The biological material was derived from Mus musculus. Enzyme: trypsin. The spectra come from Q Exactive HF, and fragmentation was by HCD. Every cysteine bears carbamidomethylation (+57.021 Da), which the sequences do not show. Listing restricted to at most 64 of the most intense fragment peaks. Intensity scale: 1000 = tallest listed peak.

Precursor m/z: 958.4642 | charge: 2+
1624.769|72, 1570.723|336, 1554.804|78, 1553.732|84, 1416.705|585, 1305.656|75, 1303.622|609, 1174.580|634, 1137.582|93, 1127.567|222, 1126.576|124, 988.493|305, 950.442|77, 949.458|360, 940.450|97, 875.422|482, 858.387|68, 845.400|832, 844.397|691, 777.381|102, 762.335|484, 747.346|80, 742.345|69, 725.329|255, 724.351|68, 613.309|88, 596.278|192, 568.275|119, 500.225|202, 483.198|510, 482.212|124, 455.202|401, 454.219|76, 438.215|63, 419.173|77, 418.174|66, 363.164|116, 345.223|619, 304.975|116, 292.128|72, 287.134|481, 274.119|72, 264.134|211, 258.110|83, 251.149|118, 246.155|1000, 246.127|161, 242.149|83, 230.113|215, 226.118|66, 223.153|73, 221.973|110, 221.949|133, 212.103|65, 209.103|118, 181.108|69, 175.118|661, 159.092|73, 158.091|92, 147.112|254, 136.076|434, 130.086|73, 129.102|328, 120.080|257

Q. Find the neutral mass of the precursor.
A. (m/z − 1.00728) × 2 = 1914.914 Da.

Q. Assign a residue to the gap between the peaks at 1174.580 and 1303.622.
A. Gap of 129.042 observed, consistent with residue mass 129.043 for glutamate (E).

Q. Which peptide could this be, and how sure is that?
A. QYAHLEWLLGNTEDAR - 99%

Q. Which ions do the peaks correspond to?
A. 175.12: y1; 246.16: y2; 762.34: y7; 875.42: y8; 438.22: y8^2+; 988.49: y9; 1174.58: y10; 1303.62: y11; 1416.71: y12; 777.38: y13^2+; 292.13: b2; 363.16: b3; 500.23: b4; 613.31: b5; 742.35: b6; 158.09: y1-17; 858.39: y8-17; 274.12: b2-18; 482.21: b4-18; 483.20: b4-17; 596.28: b5-17; 725.33: b6-17; 264.13: a2; 949.46: prec-18^2+; 181.11: internal-AH-28; 209.10: internal-AH; 223.15: internal-HL-28; 251.15: internal-HL; 136.08: imm(Y); 159.09: imm(W)